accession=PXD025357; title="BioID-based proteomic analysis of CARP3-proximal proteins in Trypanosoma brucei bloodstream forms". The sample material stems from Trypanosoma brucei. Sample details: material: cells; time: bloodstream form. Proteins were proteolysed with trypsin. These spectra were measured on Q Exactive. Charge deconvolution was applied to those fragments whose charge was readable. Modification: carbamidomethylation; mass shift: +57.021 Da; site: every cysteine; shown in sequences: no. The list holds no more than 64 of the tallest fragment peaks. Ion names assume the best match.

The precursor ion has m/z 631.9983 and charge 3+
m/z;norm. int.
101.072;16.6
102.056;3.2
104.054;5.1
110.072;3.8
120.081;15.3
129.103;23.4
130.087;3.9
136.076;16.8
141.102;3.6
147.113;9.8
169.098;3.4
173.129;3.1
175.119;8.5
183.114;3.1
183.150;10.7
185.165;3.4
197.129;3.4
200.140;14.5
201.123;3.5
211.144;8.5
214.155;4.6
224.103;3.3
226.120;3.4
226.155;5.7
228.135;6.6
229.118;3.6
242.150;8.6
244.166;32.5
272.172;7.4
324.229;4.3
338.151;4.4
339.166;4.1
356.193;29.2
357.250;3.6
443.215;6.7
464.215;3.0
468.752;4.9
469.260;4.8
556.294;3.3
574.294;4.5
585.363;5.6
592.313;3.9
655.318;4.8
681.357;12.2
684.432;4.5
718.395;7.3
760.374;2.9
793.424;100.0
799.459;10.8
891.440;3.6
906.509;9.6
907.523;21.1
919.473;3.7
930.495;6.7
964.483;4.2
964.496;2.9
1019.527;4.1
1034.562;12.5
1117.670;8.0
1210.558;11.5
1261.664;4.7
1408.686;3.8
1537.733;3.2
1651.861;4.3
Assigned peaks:
147.113,y1 +K
244.166,y2 +P
357.250,y3 +I
585.363,y5 +VE
684.432,y6 +V
799.459,y7 +D
930.495,y8 +M
592.313,b5
964.483,b9
1210.558,b11 +MD
655.318,b12^2 +V
1408.686,b13 +V
1537.733,b14 +E
129.103,y1-18
130.087,y1-17
226.155,y2-18
469.260,y4-17
226.120,b2-18
574.294,b5-18
760.374,b14-18^2
443.215,int. DVVE
464.215,int. DGKY
102.056,imm E
104.054,imm M
120.081,imm F
136.076,imm Y
ID: KDGKYPAGFMDVVEIPK
Conf.: 0.99
Elemental formula: C87H136N20O25S
Calculated mass: 1892.9706 Da
Mass error: +1.3 ppm
Explained intensity: 36%
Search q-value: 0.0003
Source protein: 40S ribosomal protein S4 (Tb11.02.1085, Q386F2)
Position in protein: 75-91
Order taken from the database: K1-Y5, P6-F9